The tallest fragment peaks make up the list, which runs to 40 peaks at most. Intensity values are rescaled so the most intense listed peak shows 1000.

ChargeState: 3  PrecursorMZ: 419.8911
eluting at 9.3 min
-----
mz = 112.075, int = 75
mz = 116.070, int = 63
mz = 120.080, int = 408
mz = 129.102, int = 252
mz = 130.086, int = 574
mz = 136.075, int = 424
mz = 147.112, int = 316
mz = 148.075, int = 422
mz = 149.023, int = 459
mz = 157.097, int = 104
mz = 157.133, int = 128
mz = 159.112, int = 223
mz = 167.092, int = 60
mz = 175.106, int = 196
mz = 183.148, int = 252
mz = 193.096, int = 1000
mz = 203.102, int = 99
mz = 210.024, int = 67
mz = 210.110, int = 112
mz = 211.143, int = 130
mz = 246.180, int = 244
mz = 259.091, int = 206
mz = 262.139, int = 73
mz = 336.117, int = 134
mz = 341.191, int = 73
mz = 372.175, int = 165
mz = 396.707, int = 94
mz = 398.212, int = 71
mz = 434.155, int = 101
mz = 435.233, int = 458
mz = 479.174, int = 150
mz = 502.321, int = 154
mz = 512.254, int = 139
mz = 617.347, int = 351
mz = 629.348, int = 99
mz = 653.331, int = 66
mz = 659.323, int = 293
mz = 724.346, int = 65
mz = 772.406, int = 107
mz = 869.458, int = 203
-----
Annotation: 147.112 = y1+ +K; 341.191 = y2+ +H[+57.0215]; 398.212 = y3+ +G; 512.254 = y4+ +N; 659.323 = y5+ +F; 772.406 = y6+ +L; 869.458 = y7+ +P; 435.233 = y7++; 203.102 = b2+ +TT; 129.102 = y1-H2O+; 130.086 = y1-NH3+; 175.106 = a2+; 262.139 = a3+; 120.080 = immonium F
What it could be:
#1 TTSVPLFNGH[+57.0215]K: 90%
Theoretical neutral mass: 1256.6513 Da | Intensity explained: 38% | Backbone bonds with an ion: 8 of 10 | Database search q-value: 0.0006 | Protein: Coronin-A (corA, P27133) | Organism: Dictyostelium discoideum | Measured neutral mass: 1256.651 Da | Order not fixed by the main ion series: S3-V4

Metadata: Species in the dataset: Dictyostelium discoideum and Salmonella enterica subsp. enterica serovar Typhimurium str. 14028S. The peptides result from digestion with trypsin. Recorded with HCD fragmentation (instrument: Q Exactive).